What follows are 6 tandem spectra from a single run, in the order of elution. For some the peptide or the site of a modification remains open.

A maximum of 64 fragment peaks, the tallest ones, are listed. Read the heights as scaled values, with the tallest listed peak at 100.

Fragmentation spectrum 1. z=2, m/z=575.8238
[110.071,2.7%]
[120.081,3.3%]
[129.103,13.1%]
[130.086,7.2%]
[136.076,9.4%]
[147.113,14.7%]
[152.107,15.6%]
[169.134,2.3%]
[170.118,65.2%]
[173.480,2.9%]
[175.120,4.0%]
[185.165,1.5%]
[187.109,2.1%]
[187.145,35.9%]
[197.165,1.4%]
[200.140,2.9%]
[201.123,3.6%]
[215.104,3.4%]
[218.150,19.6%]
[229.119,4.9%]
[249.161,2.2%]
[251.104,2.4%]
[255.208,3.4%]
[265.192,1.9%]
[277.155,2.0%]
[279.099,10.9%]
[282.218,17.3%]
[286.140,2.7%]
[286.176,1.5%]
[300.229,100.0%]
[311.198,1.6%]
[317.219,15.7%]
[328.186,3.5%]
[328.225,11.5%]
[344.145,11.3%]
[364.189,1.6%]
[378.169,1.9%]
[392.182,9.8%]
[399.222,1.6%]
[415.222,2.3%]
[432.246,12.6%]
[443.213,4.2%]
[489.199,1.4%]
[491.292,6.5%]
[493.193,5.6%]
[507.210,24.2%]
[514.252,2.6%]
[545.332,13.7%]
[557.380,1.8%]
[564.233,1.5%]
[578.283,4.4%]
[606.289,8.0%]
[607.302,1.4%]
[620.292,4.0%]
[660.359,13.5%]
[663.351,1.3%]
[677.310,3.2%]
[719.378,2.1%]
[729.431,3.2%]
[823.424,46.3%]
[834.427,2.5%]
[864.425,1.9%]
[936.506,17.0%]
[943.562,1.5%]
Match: K(hib)LYDIDVAK
Certainty: 90%
Mass error: +4.3 ppm
Source protein: Large ribosomal subunit protein uL23 (Rpl23a, P62751)
Ion assignments: 129.103 is y1-H2O, 130.086 is y1-NH3, 136.076 is immonium Y, 147.113 is y1, 187.109 is internal DV-CO, 187.145 is a1, 200.140 is y2-H2O, 201.123 is y2-NH3, 215.104 is internal DV, 218.150 is y2, 229.119 is internal DI, 249.161 is internal LY-CO, 251.104 is internal YD-CO, 277.155 is internal LY, 279.099 is internal YD, 286.140 is internal DVA, 300.229 is a2, 311.198 is b2-NH3, 317.219 is y3, 328.186 is internal IDV, 328.225 is b2, 344.145 is internal DID, 392.182 is internal LYD, 399.222 is internal IDVA, 415.222 is y4-NH3, 432.246 is y4, 443.213 is internal DIDV, 491.292 is b3, 507.210 is internal YDID, 545.332 is y5, 660.359 is y6, 823.424 is y7, 834.427 is b6, 936.506 is y8

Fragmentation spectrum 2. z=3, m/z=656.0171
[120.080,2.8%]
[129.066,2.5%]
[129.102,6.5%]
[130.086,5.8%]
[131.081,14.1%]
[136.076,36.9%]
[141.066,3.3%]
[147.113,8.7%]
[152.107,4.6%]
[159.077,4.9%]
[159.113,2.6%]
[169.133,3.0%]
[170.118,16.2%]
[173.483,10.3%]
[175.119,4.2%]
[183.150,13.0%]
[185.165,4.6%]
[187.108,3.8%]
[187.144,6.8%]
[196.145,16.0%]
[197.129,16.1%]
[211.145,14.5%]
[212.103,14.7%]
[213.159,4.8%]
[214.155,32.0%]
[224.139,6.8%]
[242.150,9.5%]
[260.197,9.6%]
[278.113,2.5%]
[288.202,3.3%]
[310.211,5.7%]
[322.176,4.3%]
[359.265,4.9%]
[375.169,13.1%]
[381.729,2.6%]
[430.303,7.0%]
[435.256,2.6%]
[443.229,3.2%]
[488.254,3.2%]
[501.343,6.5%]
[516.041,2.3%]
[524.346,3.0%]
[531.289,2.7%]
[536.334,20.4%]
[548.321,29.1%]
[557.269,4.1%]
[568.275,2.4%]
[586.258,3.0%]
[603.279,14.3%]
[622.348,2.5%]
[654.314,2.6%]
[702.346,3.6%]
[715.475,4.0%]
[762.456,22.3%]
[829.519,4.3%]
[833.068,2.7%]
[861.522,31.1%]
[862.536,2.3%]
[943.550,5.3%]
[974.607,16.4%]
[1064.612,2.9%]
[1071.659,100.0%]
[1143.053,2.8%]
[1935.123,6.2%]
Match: SAPNYLDVYNNK(hib)AAVLK
Certainty: 75%
Other candidates: none of these - 25%
Ion assignments: 129.102 is y1-H2O, 130.086 is y1-NH3, 131.081 is a2, 136.076 is immonium Y, 141.066 is b2-H2O, 147.113 is y1, 159.077 is b2, 260.197 is y2, 359.265 is y3, 430.303 is y4, 501.343 is y5, 715.475 is y6, 829.519 is y7, 943.550 is y8

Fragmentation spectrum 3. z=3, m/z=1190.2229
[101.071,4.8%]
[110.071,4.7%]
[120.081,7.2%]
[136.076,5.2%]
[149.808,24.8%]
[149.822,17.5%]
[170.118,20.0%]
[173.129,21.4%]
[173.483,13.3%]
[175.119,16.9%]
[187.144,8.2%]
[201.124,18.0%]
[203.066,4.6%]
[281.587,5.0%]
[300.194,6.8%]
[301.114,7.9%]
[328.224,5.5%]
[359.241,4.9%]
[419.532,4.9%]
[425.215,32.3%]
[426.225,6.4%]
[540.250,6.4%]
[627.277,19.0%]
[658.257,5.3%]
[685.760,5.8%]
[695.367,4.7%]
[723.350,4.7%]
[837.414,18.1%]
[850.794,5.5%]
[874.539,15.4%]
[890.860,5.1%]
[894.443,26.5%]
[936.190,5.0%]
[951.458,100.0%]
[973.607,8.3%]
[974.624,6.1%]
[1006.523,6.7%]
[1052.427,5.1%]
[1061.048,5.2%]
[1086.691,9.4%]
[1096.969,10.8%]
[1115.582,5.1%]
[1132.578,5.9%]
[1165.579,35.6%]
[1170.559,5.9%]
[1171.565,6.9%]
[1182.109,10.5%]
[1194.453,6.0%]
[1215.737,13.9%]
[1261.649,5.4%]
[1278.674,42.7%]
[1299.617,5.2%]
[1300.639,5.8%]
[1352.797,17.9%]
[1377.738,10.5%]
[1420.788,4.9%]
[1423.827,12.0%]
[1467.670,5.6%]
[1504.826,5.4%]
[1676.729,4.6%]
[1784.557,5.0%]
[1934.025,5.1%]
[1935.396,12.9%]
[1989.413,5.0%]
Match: SIVNN(deam)GHSFNVEFDDSQDNAVLK(hib)GGPLSDSYR
Certainty: 35%
Other candidates: SIVN(deam)NGHSFNVEFDDSQDNAVLK(hib)GGPLSDSYR - 5%; none of these - 60%
Ion assignments (best match): 101.071 is immonium Q, 110.071 is immonium H, 120.081 is immonium F, 136.076 is immonium Y, 173.129 is a2, 175.119 is y1, 201.124 is b2, 203.066 is internal DS, 300.194 is b3, 301.114 is internal DNA, 328.224 is internal LK(hib), 425.215 is y3, 540.250 is y4, 627.277 is y5, 723.350 is b7, 837.414 is y7, 894.443 is y8, 951.458 is y9, 1052.427 is b19-NH3^2, 1165.579 is y10, 1170.559 is b11, 1171.565 is b11 13C, 1261.649 is y11-NH3, 1278.674 is y11, 1299.617 is b12, 1377.738 is y12, 1676.729 is b15

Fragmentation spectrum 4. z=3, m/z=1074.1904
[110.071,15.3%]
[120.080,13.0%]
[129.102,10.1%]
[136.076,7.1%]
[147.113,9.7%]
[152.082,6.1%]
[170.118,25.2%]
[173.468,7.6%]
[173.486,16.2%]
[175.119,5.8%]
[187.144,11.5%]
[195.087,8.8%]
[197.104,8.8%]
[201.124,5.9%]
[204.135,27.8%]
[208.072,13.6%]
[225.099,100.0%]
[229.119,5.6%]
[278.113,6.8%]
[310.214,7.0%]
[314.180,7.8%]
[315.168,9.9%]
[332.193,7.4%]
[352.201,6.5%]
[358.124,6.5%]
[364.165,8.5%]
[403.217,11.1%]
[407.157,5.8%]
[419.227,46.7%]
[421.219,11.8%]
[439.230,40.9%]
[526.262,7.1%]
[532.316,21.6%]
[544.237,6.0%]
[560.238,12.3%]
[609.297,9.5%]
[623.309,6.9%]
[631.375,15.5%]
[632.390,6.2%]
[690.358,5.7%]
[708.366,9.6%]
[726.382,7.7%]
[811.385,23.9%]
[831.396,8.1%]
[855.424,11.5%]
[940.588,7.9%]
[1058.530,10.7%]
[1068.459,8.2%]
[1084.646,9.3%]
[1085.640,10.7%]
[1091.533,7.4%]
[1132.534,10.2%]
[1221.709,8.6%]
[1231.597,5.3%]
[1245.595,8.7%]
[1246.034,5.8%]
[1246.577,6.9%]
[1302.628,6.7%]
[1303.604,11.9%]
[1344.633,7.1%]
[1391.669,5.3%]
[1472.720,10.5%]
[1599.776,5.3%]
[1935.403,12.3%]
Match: SHK(hib)STVEYNIFEGMEC(cam)HGSPLVVISQGK isolated at M+1
Certainty: 90%
Source protein: Dihydropyrimidinase-related protein 1 (Crmp1, P97427)
Ion assignments: 110.071 is immonium H, 120.080 is immonium F, 129.102 is y1-H2O, 136.076 is immonium Y, 147.113 is y1, 195.087 is internal HG, 197.104 is a2, 201.124 is internal TV, 204.135 is y2, 225.099 is b2, 229.119 is internal VE, 278.113 is internal YN, 310.214 is internal PLV, 315.168 is y3-NH3, 332.193 is y3, 352.201 is internal HK(hib), 403.217 is internal K(hib)ST, 407.157 is internal EYN, 419.227 is y4, 421.219 is b3-H2O, 439.230 is b3, 526.262 is b4, 532.316 is y5, 609.297 is b5-H2O, 623.309 is b10^2, 631.375 is y6, 708.366 is b6-H2O, 726.382 is b6, 855.424 is b7, 940.588 is y9, 1068.459 is b17^2, 1084.646 is y11, 1085.640 is y11 13C, 1132.534 is b9, 1221.709 is y12, 1245.595 is b10, 1344.633 is b23^2

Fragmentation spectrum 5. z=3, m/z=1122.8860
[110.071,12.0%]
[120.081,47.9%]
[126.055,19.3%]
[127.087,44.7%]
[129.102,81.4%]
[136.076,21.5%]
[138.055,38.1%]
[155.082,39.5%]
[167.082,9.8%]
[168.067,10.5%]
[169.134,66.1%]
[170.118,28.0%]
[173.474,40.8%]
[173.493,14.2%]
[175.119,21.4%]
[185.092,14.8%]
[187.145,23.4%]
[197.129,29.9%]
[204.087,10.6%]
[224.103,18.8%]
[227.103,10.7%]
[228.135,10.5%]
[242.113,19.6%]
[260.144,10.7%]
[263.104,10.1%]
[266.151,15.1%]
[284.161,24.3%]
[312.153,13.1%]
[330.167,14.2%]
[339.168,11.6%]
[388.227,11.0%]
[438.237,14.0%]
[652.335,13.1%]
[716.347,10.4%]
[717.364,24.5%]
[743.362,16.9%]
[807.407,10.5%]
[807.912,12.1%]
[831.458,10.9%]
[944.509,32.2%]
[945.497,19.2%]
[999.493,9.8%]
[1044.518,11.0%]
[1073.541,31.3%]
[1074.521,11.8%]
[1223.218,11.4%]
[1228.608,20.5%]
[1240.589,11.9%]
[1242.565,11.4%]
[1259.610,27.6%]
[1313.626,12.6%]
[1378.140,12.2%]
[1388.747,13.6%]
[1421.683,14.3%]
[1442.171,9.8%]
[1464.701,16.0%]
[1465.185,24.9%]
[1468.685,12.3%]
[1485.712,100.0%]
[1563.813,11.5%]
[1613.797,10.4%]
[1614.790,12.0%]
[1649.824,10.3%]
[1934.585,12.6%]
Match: GPSPVSSEGIK(hib)DFFSMKPEWENLNQSNVR isolated at M+1
Certainty: 40%
Other candidates: none of these - 60%
Ion assignments: 120.081 is immonium F, 127.087 is a2, 155.082 is b2, 167.082 is internal PS-H2O, 169.134 is internal PV-CO, 175.119 is y1, 185.092 is internal PS, 197.129 is internal PV, 224.103 is b3-H2O, 227.103 is internal PE, 228.135 is internal NL, 242.113 is b3, 260.144 is internal MK, 263.104 is internal DF, 266.151 is internal SPV-H2O, 284.161 is internal SPV, 330.167 is internal K(hib)D, 339.168 is b4, 388.227 is y3, 438.237 is b5, 717.364 is y6, 743.362 is y12^2, 807.407 is y13^2, 807.912 is y13^2 13C, 944.509 is y8, 1073.541 is y9, 1240.589 is b12, 1259.610 is y10, 1464.701 is y24^2, 1468.685 is y12-NH3, 1485.712 is y12, 1613.797 is y13, 1614.790 is y13 13C

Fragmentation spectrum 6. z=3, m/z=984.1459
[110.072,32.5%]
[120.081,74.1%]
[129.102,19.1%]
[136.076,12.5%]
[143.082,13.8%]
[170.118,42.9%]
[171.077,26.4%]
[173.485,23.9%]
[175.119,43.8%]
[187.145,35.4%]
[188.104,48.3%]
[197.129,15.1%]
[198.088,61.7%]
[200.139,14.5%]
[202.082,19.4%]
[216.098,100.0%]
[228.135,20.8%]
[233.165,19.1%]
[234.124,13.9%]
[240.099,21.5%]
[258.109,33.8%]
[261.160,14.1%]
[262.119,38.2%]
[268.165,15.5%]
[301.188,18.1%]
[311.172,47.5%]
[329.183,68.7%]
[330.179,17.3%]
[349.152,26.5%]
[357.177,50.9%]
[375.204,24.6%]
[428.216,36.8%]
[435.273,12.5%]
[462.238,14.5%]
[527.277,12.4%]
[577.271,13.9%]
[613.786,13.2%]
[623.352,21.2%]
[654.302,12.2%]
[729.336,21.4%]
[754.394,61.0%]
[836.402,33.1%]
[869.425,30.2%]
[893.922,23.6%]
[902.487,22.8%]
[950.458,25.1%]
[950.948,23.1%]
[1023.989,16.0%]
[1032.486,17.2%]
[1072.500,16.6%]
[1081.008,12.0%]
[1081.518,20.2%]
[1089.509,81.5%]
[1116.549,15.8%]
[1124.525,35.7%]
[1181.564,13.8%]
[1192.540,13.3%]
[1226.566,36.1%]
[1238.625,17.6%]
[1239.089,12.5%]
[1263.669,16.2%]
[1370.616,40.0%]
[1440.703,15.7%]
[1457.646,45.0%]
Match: NTLFNLSNFLDK(hib)SGSHGYDMSTFIR
Certainty: 90%
Mass error: +6.5 ppm
Source protein: Clathrin coat assembly protein AP180 (Snap91, Q61548)
Ion assignments: 110.072 is immonium H, 120.081 is immonium F, 136.076 is immonium Y, 175.119 is y1, 188.104 is a2, 198.088 is b2-H2O, 200.139 is internal NL-CO, 202.082 is internal SN, 216.098 is b2, 228.135 is internal NL, 233.165 is internal LF-CO, 234.124 is internal FN-CO, 261.160 is internal LF, 262.119 is internal FN, 301.188 is a3, 311.172 is b3-H2O, 329.183 is b3, 349.152 is internal SNF, 375.204 is internal LFN, 435.273 is y3, 462.238 is internal FNLS, 613.786 is y10^2, 623.352 is y5, 729.336 is y13^2, 754.394 is y6, 836.402 is y14^2, 869.425 is y7, 950.458 is y16^2, 1023.989 is y17^2, 1032.486 is y8, 1072.500 is y18-NH3^2, 1081.008 is y18^2, 1081.518 is y18^2 13C, 1089.509 is y9, 1124.525 is y19^2, 1226.566 is y10, 1370.616 is y12, 1457.646 is y13

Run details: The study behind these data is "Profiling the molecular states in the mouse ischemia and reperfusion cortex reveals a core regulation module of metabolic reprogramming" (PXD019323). Species: Mus musculus. The peptides come from proteins digested with trypsin. Fragmentation by HCD; spectra measured on Q Exactive Plus.